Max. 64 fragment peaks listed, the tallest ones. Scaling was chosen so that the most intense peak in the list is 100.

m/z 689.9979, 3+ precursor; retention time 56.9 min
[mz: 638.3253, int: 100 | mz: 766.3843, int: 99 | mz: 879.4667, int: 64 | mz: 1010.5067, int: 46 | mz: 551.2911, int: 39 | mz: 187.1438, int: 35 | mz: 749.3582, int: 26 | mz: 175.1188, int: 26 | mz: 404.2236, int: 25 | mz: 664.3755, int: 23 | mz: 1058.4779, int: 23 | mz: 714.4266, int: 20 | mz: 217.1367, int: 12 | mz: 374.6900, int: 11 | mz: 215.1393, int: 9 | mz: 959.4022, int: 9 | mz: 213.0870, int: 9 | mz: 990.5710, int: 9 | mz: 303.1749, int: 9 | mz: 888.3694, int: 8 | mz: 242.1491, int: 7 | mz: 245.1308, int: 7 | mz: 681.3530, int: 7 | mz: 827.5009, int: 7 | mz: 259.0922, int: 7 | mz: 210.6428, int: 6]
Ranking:
  TLQDEWDAVMLQSFTQR (prob. 99%)
Modified residues: none; Theoretical neutral mass: 2066.9731 Da; Precursor error: -0.6 ppm; Matched intensity: 86%; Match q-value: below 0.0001; Protein match: Pre-mRNA-processing factor 19 (NEZAVI_LOCUS12453, A0A9P0MQX8); Residues: 77-93; Species: Nezara viridula; Stretches of unproven order: T1-L2, Q3-D7
Peak assignments:
638.3253  y5
766.3843  y6
879.4667  y7
1010.5067  y8
551.2911  y4
187.1438  a2
749.3582  y6-NH3
175.1188  y1
404.2236  y3
1058.4779  b9
217.1367  int. ML-CO
374.6900  y6-H2O++
215.1393  b2
959.4022  b8
303.1749  y2
888.3694  b7
242.1491  int. LQ
245.1308  int. ML

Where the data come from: The sample originates from Nezara viridula. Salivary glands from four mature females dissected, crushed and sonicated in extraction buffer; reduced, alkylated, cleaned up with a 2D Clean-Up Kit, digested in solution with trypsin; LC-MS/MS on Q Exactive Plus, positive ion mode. The digest was prepared with trypsin. Spectra from Q Exactive Plus.